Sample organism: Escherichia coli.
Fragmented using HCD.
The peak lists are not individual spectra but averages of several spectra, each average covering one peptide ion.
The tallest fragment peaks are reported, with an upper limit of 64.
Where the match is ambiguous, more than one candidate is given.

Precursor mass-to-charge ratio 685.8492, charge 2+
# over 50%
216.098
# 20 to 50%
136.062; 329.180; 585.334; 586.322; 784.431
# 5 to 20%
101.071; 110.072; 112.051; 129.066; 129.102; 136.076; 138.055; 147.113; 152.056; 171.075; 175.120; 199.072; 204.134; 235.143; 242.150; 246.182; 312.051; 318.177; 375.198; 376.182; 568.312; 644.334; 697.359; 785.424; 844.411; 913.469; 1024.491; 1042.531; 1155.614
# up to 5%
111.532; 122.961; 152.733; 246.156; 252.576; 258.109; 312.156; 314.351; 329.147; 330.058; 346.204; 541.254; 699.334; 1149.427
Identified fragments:
101.071,imm. Q
129.102,y(1)-18
147.113,y(1)
199.072,b(2)-17
204.134,y(2)
216.098,b(2)
312.156,b(3)-17
318.177,y(3)
329.147,EAQ internal
329.180,b(3)
375.198,y(4)
568.312,y(6)-17
585.334,y(6)
784.431,y(8)
785.424,y(8) isotope
913.469,y(9)
Interpretation: TNLQ[Deamidated]EAQPLGNGK [99%]
Modified residues: deamidation on Q4
Calculated mass: 1369.6838 Da
Source protein: Outer membrane porin F (ompF, P02931)
Residues: 219-231
Species: Escherichia coli
Order taken from the database: T1-N2, A6-Q7, P8-L9